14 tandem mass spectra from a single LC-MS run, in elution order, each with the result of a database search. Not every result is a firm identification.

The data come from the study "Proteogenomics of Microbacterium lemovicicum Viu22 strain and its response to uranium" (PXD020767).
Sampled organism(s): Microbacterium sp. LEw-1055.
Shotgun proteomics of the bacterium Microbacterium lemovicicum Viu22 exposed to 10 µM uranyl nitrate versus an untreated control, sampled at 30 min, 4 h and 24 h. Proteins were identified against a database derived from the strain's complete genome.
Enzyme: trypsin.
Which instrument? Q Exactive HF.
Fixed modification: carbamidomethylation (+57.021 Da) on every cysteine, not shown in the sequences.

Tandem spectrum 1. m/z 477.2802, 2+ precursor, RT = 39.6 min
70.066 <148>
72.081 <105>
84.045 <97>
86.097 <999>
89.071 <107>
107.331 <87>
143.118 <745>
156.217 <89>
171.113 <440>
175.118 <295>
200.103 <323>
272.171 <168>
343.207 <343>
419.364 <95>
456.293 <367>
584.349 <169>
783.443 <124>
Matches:
  GLAQQLAPR	very high
Cleavages seen: 6 of 8
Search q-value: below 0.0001
Protein: Oxidoreductase (NS220_16485, A0A147ESY5)
Observed mass: 952.546 Da
Peak labels: P immonium (70.066), Q-NH3 immonium (84.045), L/I immonium (86.097), a2 (143.118), b2 (171.113), y1 (175.118), internal AQ (200.103), y2 (272.171), y3 (343.207), y4 (456.293), y5 (584.349), y7 (783.443)

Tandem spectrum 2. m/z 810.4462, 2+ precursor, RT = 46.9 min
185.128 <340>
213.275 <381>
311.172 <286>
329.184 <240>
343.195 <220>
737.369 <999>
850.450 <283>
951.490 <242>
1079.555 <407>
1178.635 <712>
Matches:
  IAASVVQTLPEAHAGR	high
Cleavages seen: 7 of 15
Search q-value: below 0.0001
Observed mass: 1618.878 Da
Peak labels: b2 (185.128), b4 (343.195), y7 (737.369), y8 (850.450), y9 (951.490), y10 (1079.555), y11 (1178.635)

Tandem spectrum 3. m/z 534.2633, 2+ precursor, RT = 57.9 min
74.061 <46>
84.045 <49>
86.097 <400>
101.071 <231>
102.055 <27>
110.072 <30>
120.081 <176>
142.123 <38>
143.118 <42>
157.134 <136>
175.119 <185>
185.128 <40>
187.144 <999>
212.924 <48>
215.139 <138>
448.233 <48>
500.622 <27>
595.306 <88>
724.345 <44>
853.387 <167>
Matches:
  TIEEFAAMR	very high
Cleavages seen: 5 of 8
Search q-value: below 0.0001
Observed mass: 1066.512 Da
Peak labels: a1 (74.061), E-H2O immonium (84.045), L/I immonium (86.097), E immonium (102.055), F immonium (120.081), y1 (175.119), a2 (187.144), b2 (215.139), y4 (448.233), y5 (595.306), y6 (724.345), y7 (853.387)

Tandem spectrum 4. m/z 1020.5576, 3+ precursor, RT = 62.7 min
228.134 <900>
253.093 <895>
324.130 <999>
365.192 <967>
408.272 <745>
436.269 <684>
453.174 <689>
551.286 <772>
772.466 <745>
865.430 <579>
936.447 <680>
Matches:
  VKAHDEANAAGIGDLVLINETRPLSATKR	low
Observed mass: 3058.651 Da
Peak labels: internal GIG (228.134), internal AHD (324.130), a4 (408.272), b4 (436.269), internal AHDE (453.174), b5 (551.286), y7 (772.466), b8 (865.430), b9 (936.447)

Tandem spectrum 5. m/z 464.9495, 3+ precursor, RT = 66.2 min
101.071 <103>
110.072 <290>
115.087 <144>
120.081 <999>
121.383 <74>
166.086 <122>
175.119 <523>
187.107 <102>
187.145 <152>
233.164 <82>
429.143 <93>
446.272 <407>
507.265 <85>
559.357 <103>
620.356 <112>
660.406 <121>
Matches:
  GIHQALITLTAVR	very high
Cleavages seen: 6 of 12
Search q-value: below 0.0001
Observed mass: 1391.827 Da
Peak labels: Q immonium (101.071), H immonium (110.072), y1 (175.119), y4 (446.272), b5 (507.265), y5 (559.357), b6 (620.356), y6 (660.406)

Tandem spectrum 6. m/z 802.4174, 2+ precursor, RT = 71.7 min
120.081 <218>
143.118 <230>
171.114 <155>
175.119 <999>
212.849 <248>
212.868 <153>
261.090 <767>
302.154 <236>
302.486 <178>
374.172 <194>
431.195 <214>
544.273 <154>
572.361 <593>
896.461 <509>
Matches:
  AVMELFPEDAGLRR	high
Cleavages seen: 6 of 13
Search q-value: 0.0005
Observed mass: 1602.820 Da
Peak labels: F immonium (120.081), a2 (143.118), b2 (171.114), y1 (175.119), internal ME (261.090), b3 (302.154), internal MEL (374.172), b4 (431.195), b5 (544.273), y5 (572.361), y8-NH3 (896.461)

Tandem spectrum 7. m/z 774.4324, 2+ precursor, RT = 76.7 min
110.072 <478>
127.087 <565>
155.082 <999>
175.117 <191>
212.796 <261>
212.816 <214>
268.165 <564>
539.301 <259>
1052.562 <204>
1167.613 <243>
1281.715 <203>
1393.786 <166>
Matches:
  GPLIDTEALVAHVGR	high
Cleavages seen: 5 of 14
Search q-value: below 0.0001
Observed mass: 1546.850 Da
Peak labels: H immonium (110.072), a2 (127.087), b2 (155.082), y1 (175.117), b3 (268.165), y5 (539.301), y11 (1167.613), y13 (1393.786)

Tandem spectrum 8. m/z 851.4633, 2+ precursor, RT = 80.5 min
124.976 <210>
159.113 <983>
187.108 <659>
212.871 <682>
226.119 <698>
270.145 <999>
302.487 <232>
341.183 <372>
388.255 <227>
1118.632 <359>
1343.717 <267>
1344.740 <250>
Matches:
  SVTAPQGFEAAGVVAGLK	low
Observed mass: 1700.912 Da
Peak labels: a2 (159.113), b2 (187.108), internal PQ (226.119), b3-H2O (270.145), b4-H2O (341.183), y4 (388.255), y12 (1118.632), y14 (1343.717)

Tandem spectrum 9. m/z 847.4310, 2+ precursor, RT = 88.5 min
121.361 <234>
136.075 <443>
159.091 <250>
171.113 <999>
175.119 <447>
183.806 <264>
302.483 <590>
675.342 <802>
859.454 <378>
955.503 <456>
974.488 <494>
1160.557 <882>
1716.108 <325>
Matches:
  VAISYWDALGNETVR	high
Cleavages seen: 6 of 14
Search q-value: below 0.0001
Observed mass: 1692.847 Da
Peak labels: Y immonium (136.075), W immonium (159.091), b2 (171.113), y1 (175.119), y6 (675.342), y8 (859.454), y9 (974.488), y10 (1160.557)

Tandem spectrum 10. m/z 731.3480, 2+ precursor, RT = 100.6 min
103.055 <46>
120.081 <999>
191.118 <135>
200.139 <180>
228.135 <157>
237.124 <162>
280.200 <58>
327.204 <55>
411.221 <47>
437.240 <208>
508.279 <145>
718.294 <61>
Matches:
  NLVCACPPIEAFA	high
Cleavages seen: 4 of 12
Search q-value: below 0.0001
Observed mass: 1460.681 Da
Peak labels: F immonium (120.081), a2 (200.139), b2 (228.135), y2 (237.124), b3 (327.204), internal PIEA (411.221), internal PPIE (437.240), internal PPIEA (508.279), b6 (718.294)

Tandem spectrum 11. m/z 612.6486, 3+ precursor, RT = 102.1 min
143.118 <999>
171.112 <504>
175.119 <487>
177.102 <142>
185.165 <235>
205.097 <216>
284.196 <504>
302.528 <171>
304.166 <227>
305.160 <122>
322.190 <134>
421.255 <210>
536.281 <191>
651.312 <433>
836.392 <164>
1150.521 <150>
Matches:
  GILVGFVADQNADDVFR	very high
Cleavages seen: 9 of 16
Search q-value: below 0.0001
Observed mass: 1834.924 Da
Peak labels: a2 (143.118), b2 (171.112), y1 (175.119), internal GF-CO (177.102), internal GF (205.097), b3 (284.196), internal VGF (304.166), y2-NH3 (305.160), y2 (322.190), y3 (421.255), y4 (536.281), y5 (651.312), y7 (836.392), y10 (1150.521)

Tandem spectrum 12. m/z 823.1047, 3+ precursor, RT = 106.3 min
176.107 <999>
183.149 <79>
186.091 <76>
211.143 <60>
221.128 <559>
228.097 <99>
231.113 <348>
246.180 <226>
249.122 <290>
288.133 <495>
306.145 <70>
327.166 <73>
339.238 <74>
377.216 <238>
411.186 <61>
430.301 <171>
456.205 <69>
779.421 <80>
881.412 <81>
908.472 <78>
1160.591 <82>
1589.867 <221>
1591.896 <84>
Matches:
  FTGVEGSTVPIKETIESFDAIVK	high
Cleavages seen: 8 of 22
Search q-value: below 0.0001
Protein: ATP synthase subunit beta (atpD, A0A4Y3QHD2)
Observed mass: 2466.292 Da
Peak labels: internal PI-CO (183.149), internal PI (211.143), a2 (221.128), b2-H2O (231.113), y2 (246.180), b2 (249.122), b3-H2O (288.133), b3 (306.145), internal PIK (339.238), y4 (430.301), y7 (779.421), y8 (908.472), y22^2+ (1160.591), y14 (1589.867)

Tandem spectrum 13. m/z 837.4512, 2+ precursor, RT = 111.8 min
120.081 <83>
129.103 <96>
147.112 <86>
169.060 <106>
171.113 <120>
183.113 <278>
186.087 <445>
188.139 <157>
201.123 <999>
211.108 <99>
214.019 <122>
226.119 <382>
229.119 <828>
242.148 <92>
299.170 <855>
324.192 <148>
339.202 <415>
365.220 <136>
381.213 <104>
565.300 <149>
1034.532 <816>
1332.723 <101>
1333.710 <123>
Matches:
  EVIGQLPQLMAEFAK	high
Cleavages seen: 6 of 14
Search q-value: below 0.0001
Observed mass: 1672.888 Da
Peak labels: F immonium (120.081), y1-H2O (129.103), y1 (147.112), internal IG (171.113), internal GQ (186.087), a2 (201.123), b2-H2O (211.108), internal PQ (226.119), b2 (229.119), internal IGQ (299.170), b3-H2O (324.192), internal QLP (339.202), y3 (365.220), b4-H2O (381.213), y5 (565.300), y9 (1034.532), y12 (1332.723)

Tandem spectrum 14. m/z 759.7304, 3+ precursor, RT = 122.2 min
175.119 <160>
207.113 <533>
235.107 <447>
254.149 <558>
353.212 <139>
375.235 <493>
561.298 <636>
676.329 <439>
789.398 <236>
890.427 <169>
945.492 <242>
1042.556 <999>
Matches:
  AYLDAGADLVFVPGVLDADVTR	high
Cleavages seen: 9 of 21
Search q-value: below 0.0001
Observed mass: 2276.169 Da
Peak labels: y1 (175.119), a2 (207.113), b2 (235.107), internal VPG (254.149), y3 (375.235), y5 (561.298), y6 (676.329), y7 (789.398), b9 (890.427), y9 (945.492), y10 (1042.556)